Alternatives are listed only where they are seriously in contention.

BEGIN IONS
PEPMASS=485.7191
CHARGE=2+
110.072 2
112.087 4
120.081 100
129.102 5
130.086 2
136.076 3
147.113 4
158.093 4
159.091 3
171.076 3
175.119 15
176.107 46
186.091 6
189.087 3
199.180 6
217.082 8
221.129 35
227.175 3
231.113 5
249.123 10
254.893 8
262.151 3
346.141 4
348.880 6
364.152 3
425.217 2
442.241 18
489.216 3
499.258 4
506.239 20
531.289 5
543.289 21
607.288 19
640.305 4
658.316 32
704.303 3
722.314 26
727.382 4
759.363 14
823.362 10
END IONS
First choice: FTDTPM[+15.9949]SR
Confidence: high
Mods: oxidation on M6
Molecular formula: C40H63N11O15S
Mass error: +1.1 ppm
Matched intensity: 76%
Precursor neutral mass: 969.424 Da
Residues the ladder does not order: P5-M6
Fragment ions: 112.087 is immonium R-NH3, 120.081 is immonium F, 158.093 is y1-NH3, 175.119 is y1, 189.087 is TD-CO internal, 217.082 is TD internal, 221.129 is a2, 231.113 is b2-H2O, 249.123 is b2, 262.151 is y2, 346.141 is b3-H2O, 364.152 is b3, 442.241 is y4-CH4SO, 489.216 is y4-NH3, 506.239 is y4, 543.289 is y5-CH4SO, 607.288 is y5, 658.316 is y6-CH4SO, 704.303 is y6-H2O, 722.314 is y6, 759.363 is y7-CH4SO, 823.362 is y7

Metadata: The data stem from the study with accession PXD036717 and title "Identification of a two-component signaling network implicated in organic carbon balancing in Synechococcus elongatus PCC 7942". The sample comes from Synechococcus elongatus PCC 7942 = FACHB-805. Experimental condition: strain: PCC 7942; material: cells; genotype: sucrose export strain (CscB-SPS); extract: streptavidin-enriched biotinylated proteins; comparison: ManS-APEX2 bait versus parent strain without fusion. Digested with trypsin. The spectra were recorded on Q Exactive. Charge deconvolution was applied to those fragments whose charge was readable.